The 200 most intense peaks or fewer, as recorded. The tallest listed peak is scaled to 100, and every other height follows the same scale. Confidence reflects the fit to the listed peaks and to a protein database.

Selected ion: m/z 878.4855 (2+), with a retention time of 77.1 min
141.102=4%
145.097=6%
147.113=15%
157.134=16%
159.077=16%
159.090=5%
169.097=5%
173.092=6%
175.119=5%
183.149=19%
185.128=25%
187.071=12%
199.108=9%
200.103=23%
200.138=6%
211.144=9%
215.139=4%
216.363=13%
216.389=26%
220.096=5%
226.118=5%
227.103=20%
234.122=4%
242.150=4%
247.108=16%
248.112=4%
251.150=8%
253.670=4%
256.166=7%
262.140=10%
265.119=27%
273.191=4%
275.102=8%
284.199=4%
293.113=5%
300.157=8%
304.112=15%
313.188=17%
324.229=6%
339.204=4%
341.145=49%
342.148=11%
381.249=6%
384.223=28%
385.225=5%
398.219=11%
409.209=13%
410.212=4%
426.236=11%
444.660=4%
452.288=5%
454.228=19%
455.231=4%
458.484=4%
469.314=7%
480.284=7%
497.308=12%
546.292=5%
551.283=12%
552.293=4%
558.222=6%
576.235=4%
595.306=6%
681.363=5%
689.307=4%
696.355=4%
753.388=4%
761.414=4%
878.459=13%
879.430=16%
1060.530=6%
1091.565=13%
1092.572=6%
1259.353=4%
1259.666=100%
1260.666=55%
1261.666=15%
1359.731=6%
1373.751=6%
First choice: AIAQLPAPALEYETLR
Assignment confidence: 0.90
Modifications: none
Monoisotopic mass: 1754.9567 Da
Precursor error: -0.1 ppm
Matched intensity: 36%
Backbone bonds with an ion: 7 of 15
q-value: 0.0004
Source protein: Dystonin (DST, A0AAA9SCC2)
Neutral mass: 1754.956 Da
Annotated peaks: 175.119 = y1 +R, 681.363 = y5, 1091.565 = y9, 546.292 = y9²⁺, 1259.666 = y11 +PA, 185.128 = b2 +AI, 256.166 = b3 +A, 384.223 = b4 +Q, 497.308 = b5 +L, 480.284 = b5-NH3, 157.134 = a2, 469.314 = a5, 313.188 = internal-IAQ, 339.204 = internal-QLP, 385.225 = b4+i, 1092.572 = y9+i, 1260.666 = y11+i, 1261.666 = y11+2i

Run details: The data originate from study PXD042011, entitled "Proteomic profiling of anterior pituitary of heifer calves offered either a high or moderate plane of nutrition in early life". The sample was prepared from Bos taurus. Sample details: material: anterior pituitary; time: 21 weeks of age. Peptides were produced with trypsin as the protease. The instrument in this experiment was Q Exactive HF; ions were fragmented by HCD.